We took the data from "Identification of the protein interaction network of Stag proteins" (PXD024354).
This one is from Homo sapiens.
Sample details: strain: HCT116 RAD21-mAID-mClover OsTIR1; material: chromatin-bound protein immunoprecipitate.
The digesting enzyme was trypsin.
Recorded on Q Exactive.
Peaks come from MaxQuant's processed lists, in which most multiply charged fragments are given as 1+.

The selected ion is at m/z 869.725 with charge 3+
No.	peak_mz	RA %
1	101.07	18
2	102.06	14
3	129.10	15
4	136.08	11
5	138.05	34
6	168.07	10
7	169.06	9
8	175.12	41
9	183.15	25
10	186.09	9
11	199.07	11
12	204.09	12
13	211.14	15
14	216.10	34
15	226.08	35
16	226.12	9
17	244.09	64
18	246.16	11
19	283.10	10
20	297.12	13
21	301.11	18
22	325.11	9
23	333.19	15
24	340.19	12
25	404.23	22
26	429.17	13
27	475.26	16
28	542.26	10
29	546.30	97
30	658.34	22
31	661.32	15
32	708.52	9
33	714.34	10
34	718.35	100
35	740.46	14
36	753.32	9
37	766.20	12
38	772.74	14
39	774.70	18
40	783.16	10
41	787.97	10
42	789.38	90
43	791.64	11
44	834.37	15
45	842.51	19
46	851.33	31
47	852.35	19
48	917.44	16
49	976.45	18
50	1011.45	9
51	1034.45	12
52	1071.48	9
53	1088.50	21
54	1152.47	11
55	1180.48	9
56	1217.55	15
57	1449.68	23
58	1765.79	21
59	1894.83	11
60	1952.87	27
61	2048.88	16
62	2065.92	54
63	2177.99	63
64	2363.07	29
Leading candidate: NEGQLNGETNTPIEGNQAGDAAASAR + a sodium ion in place of a proton (+21.982 Da) (site open), probability 0.90
Protein match: Protein SON (SON, P18583) | Location: 29-54
Matched peaks: {"101.07": "Imm-Q", "102.06": "Imm-E", "175.12": "y1", "183.15": "internal-PI-CO", "186.09": "internal-GQ", "211.14": "internal-PI", "216.10": "a2", "226.08": "b2-H2O", "244.09": "b2", "246.16": "y2", "283.10": "b3-H2O", "301.11": "b3", "333.19": "y3", "340.19": "internal-PIE", "404.23": "y4", "429.17": "b4", "475.26": "y5", "542.26": "b5", "546.30": "y6", "661.32": "y7", "714.34": "y15++", "718.35": "y8", "789.38": "y9", "917.44": "y10", "976.45": "y20++", "1071.48": "y12-NH3", "1088.50": "y12", "1180.48": "b11", "1217.55": "y13", "1894.83": "y19", "2048.88": "y21-NH3", "2065.92": "y21"}